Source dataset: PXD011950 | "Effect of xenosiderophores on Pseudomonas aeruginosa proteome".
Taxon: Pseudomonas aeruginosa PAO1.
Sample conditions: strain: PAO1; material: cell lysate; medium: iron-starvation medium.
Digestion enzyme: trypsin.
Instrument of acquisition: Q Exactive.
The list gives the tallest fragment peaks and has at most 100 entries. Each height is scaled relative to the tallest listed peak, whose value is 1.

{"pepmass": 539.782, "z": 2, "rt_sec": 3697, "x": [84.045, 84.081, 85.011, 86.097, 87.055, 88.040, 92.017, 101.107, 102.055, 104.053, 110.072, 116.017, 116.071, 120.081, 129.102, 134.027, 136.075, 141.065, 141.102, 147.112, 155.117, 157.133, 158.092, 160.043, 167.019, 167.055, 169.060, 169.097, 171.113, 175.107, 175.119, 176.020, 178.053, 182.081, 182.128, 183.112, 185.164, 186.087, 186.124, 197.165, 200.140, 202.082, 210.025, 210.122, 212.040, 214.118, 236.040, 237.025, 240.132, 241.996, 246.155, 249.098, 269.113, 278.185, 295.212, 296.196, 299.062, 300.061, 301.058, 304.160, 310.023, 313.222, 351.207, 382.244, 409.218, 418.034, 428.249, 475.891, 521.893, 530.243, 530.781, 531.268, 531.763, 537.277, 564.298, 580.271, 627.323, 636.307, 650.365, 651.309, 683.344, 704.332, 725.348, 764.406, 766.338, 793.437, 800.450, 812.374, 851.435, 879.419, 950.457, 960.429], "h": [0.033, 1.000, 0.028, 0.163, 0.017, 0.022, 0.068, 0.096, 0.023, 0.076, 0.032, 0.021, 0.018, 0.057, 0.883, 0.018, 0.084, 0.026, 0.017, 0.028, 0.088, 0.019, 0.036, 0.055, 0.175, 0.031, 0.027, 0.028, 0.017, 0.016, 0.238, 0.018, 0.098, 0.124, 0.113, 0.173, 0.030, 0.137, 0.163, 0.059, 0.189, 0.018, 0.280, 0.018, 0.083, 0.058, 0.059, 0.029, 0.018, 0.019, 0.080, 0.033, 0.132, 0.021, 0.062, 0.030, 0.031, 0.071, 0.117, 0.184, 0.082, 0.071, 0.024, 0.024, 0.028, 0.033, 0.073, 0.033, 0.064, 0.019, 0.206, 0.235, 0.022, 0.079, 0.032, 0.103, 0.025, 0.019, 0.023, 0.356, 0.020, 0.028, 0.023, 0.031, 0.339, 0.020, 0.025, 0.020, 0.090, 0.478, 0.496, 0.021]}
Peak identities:
mz,ion
84.05,immonium E-H2O
84.08,immonium K-NH3
86.10,immonium L/I
88.04,immonium D
101.11,a1
102.06,immonium E
120.08,immonium F
158.09,y1-NH3
175.12,y1
182.13,b2-H2O
183.11,b2-NH3
200.14,b2
295.21,b3-H2O
296.20,b3-NH3
304.16,y2
313.22,b3
428.25,b4
531.27,p-NH3 2+
580.27,y4
651.31,y5
766.34,y6
879.42,y7
950.46,y8
Candidate: KALDAFEER
Confidence: 99%
Calculated mass: 1077.5455 Da | Explained intensity: 51% | Bonds covered: 7 of 8 | Source protein: Tol-Pal system protein TolQ (tolQ, P50598) | Observed mass: 1077.549 Da | Residues whose order the peaks leave open: F6-E7